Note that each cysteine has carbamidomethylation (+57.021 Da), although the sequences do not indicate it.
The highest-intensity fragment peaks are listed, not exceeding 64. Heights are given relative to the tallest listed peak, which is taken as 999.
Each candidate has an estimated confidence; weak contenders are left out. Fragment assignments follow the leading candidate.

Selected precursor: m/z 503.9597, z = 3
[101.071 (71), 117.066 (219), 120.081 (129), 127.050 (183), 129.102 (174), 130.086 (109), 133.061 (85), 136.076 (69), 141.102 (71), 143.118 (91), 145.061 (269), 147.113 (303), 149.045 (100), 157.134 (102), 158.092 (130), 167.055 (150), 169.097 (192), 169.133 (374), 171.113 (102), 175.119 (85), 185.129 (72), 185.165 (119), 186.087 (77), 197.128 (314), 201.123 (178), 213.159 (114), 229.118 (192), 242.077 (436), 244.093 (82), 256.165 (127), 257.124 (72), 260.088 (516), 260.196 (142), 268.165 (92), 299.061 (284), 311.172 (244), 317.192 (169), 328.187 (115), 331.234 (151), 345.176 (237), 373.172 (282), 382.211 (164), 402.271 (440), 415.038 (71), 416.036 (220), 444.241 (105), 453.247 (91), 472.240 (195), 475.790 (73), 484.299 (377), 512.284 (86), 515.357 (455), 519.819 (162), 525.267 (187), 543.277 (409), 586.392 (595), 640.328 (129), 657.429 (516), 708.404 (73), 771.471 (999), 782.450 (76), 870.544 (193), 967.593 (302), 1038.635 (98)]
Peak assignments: 117.066 [a2], 127.050 [b2-H2O], 129.102 [y1-H2O], 130.086 [y1-NH3], 141.102 [internal AP-CO], 143.118 [internal VA-CO], 145.061 [b2], 147.113 [y1], 157.134 [internal AI-CO], 158.092 [internal NA-CO], 169.097 [internal AP], 169.133 [internal PV-CO], 171.113 [internal VA], 185.129 [internal AI], 185.165 [internal LV-CO], 186.087 [internal NA], 197.128 [internal PV], 201.123 [internal DL-CO], 213.159 [internal LV], 229.118 [internal DL], 242.077 [b3-H2O], 256.165 [internal AAI], 257.124 [internal NAA], 260.088 [b3], 260.196 [y2], 268.165 [internal VAP], 311.172 [internal PVN], 328.187 [internal DLV], 331.234 [y3], 345.176 [a4], 373.172 [b4], 382.211 [internal APVN], 402.271 [y4], 453.247 [internal PVNAA], 472.240 [b5], 475.790 [y10-NH3^2], 484.299 [y10^2], 515.357 [y5], 519.819 [y11^2], 525.267 [b6-H2O], 543.277 [b6], 586.392 [y6], 640.328 [b7], 657.429 [y7], 771.471 [y8], 870.544 [y9], 967.593 [y10], 1038.635 [y11]
Putative IDs:
#1 GSDLVAPVNAAIAALK (prob. 0.99)
Modifications: none | Matched intensity: 86% | Backbone bonds with an ion: 14 of 15 | Measured neutral mass: 1508.857 Da | Residues the ladder does not order: G1-S2

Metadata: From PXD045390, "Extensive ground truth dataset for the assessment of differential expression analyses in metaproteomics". Protease: trypsin. Instrument: Orbitrap Exploris 480, HCD.